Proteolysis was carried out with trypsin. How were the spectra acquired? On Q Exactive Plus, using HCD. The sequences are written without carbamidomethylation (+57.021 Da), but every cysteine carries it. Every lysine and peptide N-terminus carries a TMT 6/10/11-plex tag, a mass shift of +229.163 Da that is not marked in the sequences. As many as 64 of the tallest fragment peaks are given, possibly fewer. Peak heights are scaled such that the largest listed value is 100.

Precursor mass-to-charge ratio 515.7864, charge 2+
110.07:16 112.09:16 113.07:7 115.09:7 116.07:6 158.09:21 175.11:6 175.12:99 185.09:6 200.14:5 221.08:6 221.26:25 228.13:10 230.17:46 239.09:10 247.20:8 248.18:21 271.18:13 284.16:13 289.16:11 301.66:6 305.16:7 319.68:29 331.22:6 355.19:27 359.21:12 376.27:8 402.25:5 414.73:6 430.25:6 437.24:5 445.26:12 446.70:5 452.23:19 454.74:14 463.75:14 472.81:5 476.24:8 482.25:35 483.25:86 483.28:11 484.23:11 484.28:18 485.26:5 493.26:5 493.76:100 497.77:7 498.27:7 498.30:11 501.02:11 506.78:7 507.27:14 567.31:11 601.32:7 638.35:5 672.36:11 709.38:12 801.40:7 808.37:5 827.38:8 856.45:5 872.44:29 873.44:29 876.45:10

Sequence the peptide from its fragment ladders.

A precursor at m/z 515.7864 with charge 2+ means a neutral mass of 1029.558 Da.

The y series is read from the C-terminus and starts from water plus a proton (19.018):
y1 175.12: +156.10 = R
y(n) 601.32: +426.20 = residues left unassigned
y(n) 672.36: +71.04 = A
Remainder from the last y ion to MH+: 358.21 = E with the terminal +229.16

b-ion series, N-terminus onward, starting at 1.007 (a proton):
b1 359.21: +358.20 = E with the terminal +229.16
b2 430.25: +71.04 = A
b3 567.31: +137.06 = H
b4 638.35: +71.04 = A
b5 709.38: +71.03 = A
b6 856.45: +147.07 = F
The last b ion falls 156.10 short of MH+ minus water, which corresponds to R

EAHAAFR, calculated mass 1029.556 Da, is the peptide that was matched.

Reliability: 0.99
Labelled peaks: {"y1+": 175.12, "cleaved tag": 230.17, "b4++": 319.68, "b5++": 355.19, "y1-NH3+": 158.09, "Imm-H": 110.07, "Imm-R-NH3": 112.09, "prec-NH3++": 507.27, "b5+": 709.38, "b1+": 359.21, "y6+": 672.36, "b3+": 567.31, "y2-NH3+": 305.16, "prec-H2O++": 506.78, "y5+": 601.32, "a1+": 331.22, "b2+": 430.25, "b4+": 638.35, "b6+": 856.45, "a2+": 402.25}